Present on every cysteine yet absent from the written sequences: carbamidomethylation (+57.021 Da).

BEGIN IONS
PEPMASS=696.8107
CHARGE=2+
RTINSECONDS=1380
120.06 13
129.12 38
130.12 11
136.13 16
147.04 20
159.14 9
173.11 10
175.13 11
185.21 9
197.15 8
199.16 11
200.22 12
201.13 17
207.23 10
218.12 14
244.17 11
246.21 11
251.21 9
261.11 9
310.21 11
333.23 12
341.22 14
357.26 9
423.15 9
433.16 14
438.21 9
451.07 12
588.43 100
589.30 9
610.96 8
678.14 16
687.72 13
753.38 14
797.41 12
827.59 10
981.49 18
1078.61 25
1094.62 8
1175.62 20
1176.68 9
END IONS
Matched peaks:
ion	m/z
y1 +K	147.04
y7	753.38
y9 +DI	981.49
y10 +P	1078.61
y11 +P	1175.62
y11^2	588.43
b2 +GC	218.12
y1-18	129.12
b2-18	200.22
p-18^2	687.72
y11 13C	1176.68
Sequence: GCPPDISASEMTK, near certain, 99%
PTMs: only the fixed ones; Error: +0.5 ppm; Matched intensity: 47%; Cleavages seen: 5 of 12; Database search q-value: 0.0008; Order not fixed by the main ion series: G1-C2, D5-I6, S7-T12

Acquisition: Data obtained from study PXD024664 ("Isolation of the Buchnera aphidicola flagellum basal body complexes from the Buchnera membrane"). Organism of origin: Buchnera aphidicola str. APS (Acyrthosiphon pisum). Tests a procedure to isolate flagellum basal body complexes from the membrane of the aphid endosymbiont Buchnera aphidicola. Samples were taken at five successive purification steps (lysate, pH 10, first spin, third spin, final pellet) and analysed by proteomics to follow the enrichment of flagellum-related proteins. Recorded for this sample: strain: APS (symbiont of Acyrthosiphon pisum); material: Buchnera cells isolated from pea aphids; host: Acyrthosiphon pisum line LSR1, 4th instar. Enzymatic digestion was performed using trypsin. Acquisition instrument: Orbitrap Fusion. MS2 resolution: low (0.5 m/z tolerance).